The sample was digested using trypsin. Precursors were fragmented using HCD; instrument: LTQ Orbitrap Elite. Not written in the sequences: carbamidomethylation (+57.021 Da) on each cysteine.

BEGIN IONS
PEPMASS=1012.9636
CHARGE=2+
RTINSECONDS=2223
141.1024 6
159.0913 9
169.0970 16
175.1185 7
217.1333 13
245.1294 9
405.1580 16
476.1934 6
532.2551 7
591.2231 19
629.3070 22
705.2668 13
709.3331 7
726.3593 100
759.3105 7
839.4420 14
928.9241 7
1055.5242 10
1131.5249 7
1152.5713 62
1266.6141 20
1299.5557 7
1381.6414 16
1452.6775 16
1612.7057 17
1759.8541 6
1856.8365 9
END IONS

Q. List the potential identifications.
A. PAPFCADNPSELPPPMER (confidence 0.99)

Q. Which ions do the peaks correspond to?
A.
175.1185: y1
532.2551: y4
629.3070: y5
726.3593: y6
839.4420: y7
1055.5242: y9
1152.5713: y10
1266.6141: y11
1381.6414: y12
1452.6775: y13
1612.7057: y14
1856.8365: y16
928.9241: y16²⁺
169.0970: b2
759.3105: b7
1299.5557: b12
709.3331: y6-NH3
141.1024: a2
217.1333: PF-CO internal
245.1294: PF internal
405.1580: PFC internal
476.1934: APFC internal
591.2231: PFCAD internal
705.2668: PFCADN internal

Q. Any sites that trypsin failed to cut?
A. Count: 0.

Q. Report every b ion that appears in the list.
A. b2, b7 and b12.

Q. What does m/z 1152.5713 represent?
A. Ion y10 is the peak at m/z 1152.5713: the last 10 residues (PSELPPPMER), charge 1+.

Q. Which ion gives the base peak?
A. Ion: y6. m/z: 726.3593. Corresponds to the last 6 residues (PPPMER), charge 1+.